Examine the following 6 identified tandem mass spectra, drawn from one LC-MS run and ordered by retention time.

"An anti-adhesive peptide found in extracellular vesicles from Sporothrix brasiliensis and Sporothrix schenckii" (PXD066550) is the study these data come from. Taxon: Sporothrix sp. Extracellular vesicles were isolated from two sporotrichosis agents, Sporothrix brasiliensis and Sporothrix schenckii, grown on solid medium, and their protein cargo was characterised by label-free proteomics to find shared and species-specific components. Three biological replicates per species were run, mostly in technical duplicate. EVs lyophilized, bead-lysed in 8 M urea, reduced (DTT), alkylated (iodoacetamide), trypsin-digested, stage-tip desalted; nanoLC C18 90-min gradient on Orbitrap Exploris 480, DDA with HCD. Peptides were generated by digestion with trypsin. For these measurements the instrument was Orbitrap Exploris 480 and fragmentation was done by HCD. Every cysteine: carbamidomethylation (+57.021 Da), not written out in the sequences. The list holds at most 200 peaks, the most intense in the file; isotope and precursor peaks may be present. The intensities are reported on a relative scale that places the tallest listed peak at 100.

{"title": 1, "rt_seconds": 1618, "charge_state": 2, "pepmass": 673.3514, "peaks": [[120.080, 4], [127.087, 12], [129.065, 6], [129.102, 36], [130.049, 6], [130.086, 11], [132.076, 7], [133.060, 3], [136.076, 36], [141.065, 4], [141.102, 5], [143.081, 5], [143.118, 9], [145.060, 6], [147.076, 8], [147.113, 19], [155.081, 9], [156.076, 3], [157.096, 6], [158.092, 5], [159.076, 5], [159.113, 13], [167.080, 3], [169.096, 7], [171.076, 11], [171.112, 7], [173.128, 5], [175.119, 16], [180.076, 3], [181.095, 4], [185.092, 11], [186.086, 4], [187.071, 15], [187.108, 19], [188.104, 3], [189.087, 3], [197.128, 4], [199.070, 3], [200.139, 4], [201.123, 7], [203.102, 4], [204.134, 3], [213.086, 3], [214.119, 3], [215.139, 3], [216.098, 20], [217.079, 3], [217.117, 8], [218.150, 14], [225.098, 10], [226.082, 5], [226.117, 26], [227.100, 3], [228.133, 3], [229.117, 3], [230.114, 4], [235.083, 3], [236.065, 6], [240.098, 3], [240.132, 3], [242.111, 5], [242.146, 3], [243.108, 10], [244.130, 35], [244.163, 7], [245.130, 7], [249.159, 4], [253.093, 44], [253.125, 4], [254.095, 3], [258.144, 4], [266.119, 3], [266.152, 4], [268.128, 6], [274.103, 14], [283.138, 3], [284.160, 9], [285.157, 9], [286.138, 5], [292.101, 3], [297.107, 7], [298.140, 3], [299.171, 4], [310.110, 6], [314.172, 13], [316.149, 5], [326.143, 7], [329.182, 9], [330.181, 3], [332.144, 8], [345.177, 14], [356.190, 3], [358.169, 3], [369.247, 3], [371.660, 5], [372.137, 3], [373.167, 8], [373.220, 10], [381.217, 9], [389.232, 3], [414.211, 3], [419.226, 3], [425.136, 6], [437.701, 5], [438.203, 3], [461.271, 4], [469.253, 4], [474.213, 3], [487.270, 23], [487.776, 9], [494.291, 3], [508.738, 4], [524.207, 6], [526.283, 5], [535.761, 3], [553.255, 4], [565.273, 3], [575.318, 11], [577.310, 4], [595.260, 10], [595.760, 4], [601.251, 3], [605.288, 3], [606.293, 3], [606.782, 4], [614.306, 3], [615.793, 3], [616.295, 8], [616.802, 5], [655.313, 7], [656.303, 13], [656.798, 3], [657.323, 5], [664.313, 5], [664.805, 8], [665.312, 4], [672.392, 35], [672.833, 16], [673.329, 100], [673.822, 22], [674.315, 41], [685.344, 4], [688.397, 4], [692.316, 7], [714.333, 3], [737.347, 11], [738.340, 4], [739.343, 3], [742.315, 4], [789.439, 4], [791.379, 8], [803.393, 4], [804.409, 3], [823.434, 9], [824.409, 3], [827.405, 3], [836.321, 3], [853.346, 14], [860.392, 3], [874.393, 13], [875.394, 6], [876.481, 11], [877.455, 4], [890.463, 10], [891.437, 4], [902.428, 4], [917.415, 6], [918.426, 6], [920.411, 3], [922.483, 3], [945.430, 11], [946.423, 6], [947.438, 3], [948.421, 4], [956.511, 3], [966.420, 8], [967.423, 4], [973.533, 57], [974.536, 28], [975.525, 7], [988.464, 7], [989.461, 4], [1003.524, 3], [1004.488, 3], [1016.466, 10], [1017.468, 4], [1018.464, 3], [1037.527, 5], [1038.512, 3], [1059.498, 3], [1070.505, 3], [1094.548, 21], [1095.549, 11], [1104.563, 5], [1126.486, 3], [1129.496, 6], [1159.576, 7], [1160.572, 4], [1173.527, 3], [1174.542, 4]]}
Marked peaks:
mz,ion
129.10,y1-H2O
130.09,y1-NH3
147.11,y1
159.11,a2
169.10,b2-H2O
187.11,b2
200.14,y2-H2O
201.12,y2-NH3
214.12,AAA internal
218.15,y2
226.12,b3-H2O
244.13,b3
268.13,PST-H2O internal
274.10,SGE internal
286.14,PST internal
329.18,TIN internal
461.27,y5
487.27,y10 2+
487.78,y10 2+ iso1
575.32,y6
688.40,y7
876.48,y9
956.51,y10-NH3
973.53,y10
974.54,y10 iso1
Leading candidate: VSGEPSTINTAAAK
Confidence in the match: 99%
Chemical formula: C56H96N16O22; Error: -0.2 ppm; Bonds covered: 9 of 13; Neutral mass: 1344.688 Da; Order taken from the database: V1-S2, S6-T7, T10-A12

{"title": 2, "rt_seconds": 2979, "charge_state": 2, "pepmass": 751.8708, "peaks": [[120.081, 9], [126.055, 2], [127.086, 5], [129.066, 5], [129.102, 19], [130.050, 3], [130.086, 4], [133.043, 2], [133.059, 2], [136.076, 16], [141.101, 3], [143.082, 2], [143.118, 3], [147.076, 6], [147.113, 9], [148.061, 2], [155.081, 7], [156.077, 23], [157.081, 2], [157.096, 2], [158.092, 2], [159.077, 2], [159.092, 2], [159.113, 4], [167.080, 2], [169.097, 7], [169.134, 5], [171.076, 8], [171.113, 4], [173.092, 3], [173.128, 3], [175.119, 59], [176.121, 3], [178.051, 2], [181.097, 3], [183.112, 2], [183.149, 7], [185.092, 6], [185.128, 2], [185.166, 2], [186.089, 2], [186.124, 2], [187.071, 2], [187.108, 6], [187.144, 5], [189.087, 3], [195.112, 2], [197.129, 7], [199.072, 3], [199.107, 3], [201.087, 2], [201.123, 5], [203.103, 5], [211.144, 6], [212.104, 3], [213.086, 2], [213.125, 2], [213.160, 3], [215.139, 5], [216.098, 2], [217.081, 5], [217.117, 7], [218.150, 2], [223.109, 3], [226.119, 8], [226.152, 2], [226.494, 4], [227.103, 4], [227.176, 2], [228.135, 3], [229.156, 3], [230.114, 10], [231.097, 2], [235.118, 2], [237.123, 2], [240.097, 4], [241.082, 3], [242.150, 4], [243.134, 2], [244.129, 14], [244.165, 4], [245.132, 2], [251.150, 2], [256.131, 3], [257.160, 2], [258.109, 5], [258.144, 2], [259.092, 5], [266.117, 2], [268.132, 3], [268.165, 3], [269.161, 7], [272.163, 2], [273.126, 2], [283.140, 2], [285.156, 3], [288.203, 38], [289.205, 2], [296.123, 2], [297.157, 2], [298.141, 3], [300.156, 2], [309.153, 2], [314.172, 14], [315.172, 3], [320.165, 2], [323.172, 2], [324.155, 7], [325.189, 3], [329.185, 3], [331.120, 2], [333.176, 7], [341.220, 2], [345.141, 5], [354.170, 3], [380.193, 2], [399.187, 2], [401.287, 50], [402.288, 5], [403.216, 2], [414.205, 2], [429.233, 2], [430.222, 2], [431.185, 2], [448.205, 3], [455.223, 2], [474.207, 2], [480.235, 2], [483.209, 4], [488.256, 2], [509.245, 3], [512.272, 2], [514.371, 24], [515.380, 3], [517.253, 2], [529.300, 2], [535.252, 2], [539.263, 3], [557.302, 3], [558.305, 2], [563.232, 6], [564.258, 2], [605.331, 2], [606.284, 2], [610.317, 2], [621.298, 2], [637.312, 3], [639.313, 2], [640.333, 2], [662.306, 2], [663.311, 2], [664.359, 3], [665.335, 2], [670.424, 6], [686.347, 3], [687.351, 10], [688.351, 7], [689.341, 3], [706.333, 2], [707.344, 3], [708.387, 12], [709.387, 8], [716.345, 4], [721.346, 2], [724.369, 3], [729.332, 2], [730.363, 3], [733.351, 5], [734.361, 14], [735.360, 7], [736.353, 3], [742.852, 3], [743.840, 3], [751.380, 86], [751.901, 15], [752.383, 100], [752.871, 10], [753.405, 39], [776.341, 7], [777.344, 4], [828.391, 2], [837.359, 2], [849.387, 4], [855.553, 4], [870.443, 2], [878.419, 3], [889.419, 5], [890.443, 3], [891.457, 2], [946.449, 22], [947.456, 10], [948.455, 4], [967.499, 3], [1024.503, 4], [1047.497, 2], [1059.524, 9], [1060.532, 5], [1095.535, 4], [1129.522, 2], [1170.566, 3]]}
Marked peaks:
mz,ion
129.10,y1-H2O
130.09,y1-NH3
147.11,y1
159.11,a2
169.10,b2-H2O
187.11,b2
258.14,y2-H2O
298.14,b3-H2O
333.18,y3
431.19,y4-NH3
448.21,y4
529.30,a5
557.30,b5
558.31,b5 iso1
563.23,y5
662.31,y6
663.31,y6 iso1
742.85,parent-H2O 2+
776.34,y7
777.34,y7 iso1
889.42,y8
946.45,y9
947.46,y9 iso1
948.46,y9 iso2
1059.52,y10
1060.53,y10 iso1
1170.57,b11
Leading candidate: VSEQLGLNVDDGEK
Confidence in the match: 90%
Chemical formula: C62H103N17O26; Error: +0.7 ppm; Bonds covered: 10 of 13; Neutral mass: 1501.727 Da; Order taken from the database: V1-S2, E3-Q4, G12-E13

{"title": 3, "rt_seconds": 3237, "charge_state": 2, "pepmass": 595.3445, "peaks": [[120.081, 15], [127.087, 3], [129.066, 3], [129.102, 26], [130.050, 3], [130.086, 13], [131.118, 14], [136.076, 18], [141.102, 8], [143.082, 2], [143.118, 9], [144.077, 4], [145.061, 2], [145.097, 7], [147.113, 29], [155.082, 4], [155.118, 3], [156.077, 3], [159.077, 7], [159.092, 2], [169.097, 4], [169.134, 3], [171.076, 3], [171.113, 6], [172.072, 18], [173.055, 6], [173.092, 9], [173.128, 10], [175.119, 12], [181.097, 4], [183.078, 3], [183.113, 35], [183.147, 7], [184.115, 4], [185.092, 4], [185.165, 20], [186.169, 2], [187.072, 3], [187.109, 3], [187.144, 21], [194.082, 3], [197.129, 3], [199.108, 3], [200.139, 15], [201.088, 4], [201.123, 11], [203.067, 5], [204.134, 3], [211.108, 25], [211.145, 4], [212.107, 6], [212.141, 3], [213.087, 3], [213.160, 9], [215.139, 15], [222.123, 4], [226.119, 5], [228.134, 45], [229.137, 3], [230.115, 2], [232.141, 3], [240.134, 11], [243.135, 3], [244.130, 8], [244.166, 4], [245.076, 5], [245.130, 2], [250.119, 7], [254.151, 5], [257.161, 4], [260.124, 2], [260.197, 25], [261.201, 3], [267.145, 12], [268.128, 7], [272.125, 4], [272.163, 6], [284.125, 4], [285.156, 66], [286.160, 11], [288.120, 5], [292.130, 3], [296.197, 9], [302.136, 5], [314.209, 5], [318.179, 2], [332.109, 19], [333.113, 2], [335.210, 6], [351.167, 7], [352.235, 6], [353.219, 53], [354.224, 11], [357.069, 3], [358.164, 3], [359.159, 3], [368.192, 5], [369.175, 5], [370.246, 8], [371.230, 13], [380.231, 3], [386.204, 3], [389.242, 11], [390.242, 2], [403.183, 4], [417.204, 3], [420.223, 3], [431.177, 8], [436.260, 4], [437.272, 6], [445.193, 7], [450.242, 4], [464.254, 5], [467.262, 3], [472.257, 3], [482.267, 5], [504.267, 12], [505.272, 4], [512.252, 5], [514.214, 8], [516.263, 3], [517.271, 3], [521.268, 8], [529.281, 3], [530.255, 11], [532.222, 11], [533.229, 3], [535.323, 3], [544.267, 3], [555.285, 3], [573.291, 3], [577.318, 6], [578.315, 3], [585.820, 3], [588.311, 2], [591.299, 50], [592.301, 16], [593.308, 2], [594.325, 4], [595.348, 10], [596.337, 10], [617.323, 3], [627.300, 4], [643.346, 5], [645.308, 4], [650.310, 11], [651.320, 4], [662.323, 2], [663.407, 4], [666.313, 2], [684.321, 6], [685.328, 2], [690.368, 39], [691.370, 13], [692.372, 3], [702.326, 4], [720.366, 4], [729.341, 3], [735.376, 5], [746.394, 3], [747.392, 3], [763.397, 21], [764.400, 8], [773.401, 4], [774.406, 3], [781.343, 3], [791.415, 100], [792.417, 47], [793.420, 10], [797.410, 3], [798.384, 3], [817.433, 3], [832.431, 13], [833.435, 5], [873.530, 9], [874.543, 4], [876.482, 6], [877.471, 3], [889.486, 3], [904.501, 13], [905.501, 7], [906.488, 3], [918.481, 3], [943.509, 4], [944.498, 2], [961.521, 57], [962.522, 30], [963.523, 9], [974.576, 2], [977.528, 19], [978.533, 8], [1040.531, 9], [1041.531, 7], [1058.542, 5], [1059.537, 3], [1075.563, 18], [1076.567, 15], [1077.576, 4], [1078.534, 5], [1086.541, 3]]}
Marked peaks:
mz,ion
175.12,y1
185.17,a2
186.17,a2 iso1
213.16,b2
296.20,b3-H2O
314.21,b3
420.22,y4
521.27,y5
595.35,parent 2+
650.31,y6
763.40,y7
764.40,y7 iso1
876.48,y8
977.53,y9
978.53,y9 iso1
Leading candidate: LVTILETGSTR
Confidence in the match: 90%
Chemical formula: C51H92N14O18; Error: +2.6 ppm; Bonds covered: 7 of 10; Neutral mass: 1188.674 Da; Order taken from the database: L1-V2, G8-T10

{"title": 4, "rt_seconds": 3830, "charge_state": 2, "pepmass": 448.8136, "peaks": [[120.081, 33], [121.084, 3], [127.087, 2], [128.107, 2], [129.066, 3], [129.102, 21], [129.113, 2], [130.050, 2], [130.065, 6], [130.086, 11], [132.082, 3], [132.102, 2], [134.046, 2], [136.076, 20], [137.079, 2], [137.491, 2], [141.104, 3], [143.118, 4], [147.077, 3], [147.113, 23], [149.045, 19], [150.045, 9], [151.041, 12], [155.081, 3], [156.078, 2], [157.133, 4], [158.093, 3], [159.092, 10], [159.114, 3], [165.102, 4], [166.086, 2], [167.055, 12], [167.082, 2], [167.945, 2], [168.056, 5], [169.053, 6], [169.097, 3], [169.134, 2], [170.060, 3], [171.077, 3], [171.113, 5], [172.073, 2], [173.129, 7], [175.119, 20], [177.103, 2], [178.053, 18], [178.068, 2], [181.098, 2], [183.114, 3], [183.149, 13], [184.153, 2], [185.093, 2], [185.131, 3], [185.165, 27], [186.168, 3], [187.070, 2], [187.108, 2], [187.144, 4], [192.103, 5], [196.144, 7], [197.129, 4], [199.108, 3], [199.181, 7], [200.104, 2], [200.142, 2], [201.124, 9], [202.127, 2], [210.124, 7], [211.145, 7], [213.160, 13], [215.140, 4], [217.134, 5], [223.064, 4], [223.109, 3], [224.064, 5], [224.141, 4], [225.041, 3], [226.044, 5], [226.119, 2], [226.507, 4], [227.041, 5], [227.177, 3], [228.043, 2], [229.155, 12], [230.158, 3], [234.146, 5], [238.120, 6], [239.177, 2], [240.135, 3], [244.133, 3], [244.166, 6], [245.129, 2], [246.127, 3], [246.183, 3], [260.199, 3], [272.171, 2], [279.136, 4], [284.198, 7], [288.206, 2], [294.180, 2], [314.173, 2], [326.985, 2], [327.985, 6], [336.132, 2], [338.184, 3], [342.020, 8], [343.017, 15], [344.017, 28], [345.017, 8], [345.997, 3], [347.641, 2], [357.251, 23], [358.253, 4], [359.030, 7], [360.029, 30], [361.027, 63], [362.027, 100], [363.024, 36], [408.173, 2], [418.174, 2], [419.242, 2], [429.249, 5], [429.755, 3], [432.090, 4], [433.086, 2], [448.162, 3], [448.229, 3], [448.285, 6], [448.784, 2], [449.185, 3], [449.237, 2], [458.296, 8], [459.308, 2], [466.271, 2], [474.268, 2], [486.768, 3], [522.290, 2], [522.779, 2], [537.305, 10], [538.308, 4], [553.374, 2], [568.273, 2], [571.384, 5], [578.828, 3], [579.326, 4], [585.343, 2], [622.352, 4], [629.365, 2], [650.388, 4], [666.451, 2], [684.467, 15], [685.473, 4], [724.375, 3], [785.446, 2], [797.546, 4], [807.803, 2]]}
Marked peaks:
mz,ion
129.10,y1-H2O
130.09,y1-NH3
147.11,y1
185.17,a2
186.17,a2 iso1
213.16,b2
260.20,y2
357.25,y3
358.25,y3 iso1
458.30,y4
553.37,y5-H2O
571.38,y5
666.45,y6-H2O
684.47,y6
685.47,y6 iso1
797.55,y7
Leading candidate: VLILTPIK
Confidence in the match: 90%
Chemical formula: C44H81N9O10; Error: +2.2 ppm; Bonds covered: 7 of 7; Neutral mass: 895.613 Da; Order taken from the database: none

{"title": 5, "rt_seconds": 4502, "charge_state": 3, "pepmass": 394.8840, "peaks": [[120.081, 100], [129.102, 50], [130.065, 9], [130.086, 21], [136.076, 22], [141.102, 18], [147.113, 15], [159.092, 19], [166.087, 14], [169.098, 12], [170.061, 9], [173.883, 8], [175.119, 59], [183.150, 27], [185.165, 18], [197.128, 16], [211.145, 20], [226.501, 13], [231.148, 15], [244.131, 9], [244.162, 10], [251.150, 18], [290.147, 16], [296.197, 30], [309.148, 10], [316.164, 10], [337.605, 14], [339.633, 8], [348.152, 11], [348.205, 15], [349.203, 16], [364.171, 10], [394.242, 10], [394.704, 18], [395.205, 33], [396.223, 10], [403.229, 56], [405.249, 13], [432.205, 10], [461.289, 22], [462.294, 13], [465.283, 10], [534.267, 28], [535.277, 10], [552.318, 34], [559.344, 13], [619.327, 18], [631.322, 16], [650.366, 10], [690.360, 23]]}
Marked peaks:
mz,ion
120.08,F immonium
136.08,Y immonium
175.12,y1
290.15,y2
316.16,y5 2+
403.23,y3
405.25,b3
534.27,y4
552.32,b4
631.32,y5
Leading candidate: KYLFPMLDR
Confidence in the match: 99%
Chemical formula: C56H87N13O13S; Error: +2.9 ppm; Bonds covered: 6 of 8; Neutral mass: 1181.630 Da; Order taken from the database: K1-L3

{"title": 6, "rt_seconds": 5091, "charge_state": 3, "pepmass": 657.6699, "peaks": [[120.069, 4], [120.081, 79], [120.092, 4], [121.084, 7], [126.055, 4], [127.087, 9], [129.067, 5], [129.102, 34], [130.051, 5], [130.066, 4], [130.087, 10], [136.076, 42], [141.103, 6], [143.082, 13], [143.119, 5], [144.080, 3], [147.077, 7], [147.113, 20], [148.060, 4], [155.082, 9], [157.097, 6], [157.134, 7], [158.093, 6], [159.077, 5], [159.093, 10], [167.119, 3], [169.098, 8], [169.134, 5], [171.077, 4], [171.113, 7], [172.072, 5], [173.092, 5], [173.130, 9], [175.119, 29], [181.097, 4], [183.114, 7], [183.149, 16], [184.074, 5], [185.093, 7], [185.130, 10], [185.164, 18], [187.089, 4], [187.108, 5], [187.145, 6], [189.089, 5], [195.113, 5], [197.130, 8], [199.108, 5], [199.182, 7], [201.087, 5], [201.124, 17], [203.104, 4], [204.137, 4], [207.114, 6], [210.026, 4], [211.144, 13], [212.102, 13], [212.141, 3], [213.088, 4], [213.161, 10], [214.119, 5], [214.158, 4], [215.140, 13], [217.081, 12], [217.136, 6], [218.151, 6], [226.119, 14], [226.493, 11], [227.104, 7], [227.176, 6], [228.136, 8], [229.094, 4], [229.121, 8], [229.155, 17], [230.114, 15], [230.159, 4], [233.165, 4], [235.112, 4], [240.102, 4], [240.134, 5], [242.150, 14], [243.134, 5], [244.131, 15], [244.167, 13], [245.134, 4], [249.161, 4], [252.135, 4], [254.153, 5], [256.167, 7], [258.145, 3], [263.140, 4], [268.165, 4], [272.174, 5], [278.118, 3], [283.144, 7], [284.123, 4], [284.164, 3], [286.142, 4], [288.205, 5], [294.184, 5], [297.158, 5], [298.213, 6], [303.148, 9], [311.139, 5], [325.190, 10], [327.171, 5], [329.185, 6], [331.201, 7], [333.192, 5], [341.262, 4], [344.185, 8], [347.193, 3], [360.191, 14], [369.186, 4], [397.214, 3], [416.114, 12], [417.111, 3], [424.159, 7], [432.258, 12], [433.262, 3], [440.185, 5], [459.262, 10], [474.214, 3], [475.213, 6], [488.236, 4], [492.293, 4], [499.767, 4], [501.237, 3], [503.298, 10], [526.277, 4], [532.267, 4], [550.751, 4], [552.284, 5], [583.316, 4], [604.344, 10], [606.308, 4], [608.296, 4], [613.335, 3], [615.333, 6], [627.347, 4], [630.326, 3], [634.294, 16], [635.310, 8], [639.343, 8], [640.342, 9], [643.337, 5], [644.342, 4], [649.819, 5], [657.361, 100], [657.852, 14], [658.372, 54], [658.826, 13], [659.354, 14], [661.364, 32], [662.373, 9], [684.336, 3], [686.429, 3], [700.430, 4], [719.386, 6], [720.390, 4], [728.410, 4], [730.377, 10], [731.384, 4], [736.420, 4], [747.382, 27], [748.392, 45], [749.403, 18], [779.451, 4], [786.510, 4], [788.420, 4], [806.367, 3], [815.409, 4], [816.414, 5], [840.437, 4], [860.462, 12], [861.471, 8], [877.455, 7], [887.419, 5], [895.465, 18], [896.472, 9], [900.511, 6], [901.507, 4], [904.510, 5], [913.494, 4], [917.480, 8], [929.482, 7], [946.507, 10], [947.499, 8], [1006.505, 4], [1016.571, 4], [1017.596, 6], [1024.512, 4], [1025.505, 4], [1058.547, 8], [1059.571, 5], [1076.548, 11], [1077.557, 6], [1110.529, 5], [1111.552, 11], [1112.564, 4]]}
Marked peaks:
mz,ion
120.08,F immonium
121.08,F immonium iso1
158.09,y1-NH3
175.12,y1
184.07,b3 2+
212.10,GTA-H2O internal
230.11,GTA internal
240.13,GSL-H2O internal
258.15,GSL internal
268.17,GPL internal
288.21,y2
329.19,AGSL internal
424.16,b4
432.26,y4
433.26,y4 iso1
503.30,y5
604.34,y6
634.29,b6
661.36,y7
662.37,y7 iso1
684.34,b13 2+
719.39,a7
720.39,a7 iso1
730.38,y8-H2O
731.38,y8-H2O iso1
747.38,b7
748.39,y8
860.46,b8
861.47,b8 iso1
877.46,y9-H2O
895.47,y9
896.47,y9 iso1
929.48,b9-H2O
947.50,b9
1006.51,y10-H2O
1024.51,y10
1076.55,b10
1077.56,b10 iso1
1111.55,y11
1112.56,y11 iso1
Leading candidate: DNHGPLIISEFSGTAGSLR
Confidence in the match: 99%
Chemical formula: C85H135N25O29; Error: +1.1 ppm; Bonds covered: 14 of 18; Neutral mass: 1969.988 Da; Order taken from the database: D1-H3, P5-L6, G16-S17